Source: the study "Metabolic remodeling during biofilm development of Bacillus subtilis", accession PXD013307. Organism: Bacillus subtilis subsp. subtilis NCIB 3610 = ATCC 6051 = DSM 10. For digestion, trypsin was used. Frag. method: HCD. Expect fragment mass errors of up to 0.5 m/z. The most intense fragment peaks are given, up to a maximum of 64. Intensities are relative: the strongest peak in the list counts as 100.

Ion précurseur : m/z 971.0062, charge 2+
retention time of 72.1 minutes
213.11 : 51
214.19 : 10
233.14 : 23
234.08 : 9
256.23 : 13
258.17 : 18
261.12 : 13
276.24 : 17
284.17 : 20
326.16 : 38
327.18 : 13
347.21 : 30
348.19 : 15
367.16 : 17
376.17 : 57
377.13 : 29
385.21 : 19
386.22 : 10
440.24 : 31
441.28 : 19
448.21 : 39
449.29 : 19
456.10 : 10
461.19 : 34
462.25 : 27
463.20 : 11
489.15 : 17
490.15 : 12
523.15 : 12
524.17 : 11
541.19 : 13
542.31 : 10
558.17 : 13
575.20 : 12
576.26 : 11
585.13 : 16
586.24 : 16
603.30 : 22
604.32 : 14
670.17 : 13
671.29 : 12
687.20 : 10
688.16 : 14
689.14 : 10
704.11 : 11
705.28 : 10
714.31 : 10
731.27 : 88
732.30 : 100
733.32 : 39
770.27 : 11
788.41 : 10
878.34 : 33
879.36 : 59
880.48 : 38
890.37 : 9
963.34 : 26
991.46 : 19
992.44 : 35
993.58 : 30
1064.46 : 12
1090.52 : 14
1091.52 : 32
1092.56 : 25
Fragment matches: 276.24 (y2) | 347.21 (y3) | 448.21 (y4) | 731.27 (y6) | 878.34 (y7) | 991.46 (y8) | 1090.52 (y9) | 261.12 (b2) | 376.17 (b3) | 489.15 (b4) | 603.30 (b5) | 258.17 (y2-H2O) | 714.31 (y6-NH3) | 586.24 (b5-NH3) | 687.20 (b6-NH3) | 233.14 (a2) | 461.19 (a4) | 575.20 (a5)
Suggested sequence: YPDLNTFVIFPWTAEK
Conf.: very likely
Modified residues: none
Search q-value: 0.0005
Protein match: Glutamine synthetase (glnA, P12425)
Species: Bacillus subtilis
Measured neutral mass: 1939.998 Da
Specificity: one end was not made by the enzyme
Stretches of unproven order: Y1-P2, T6-F7, P11-W12, E15-K16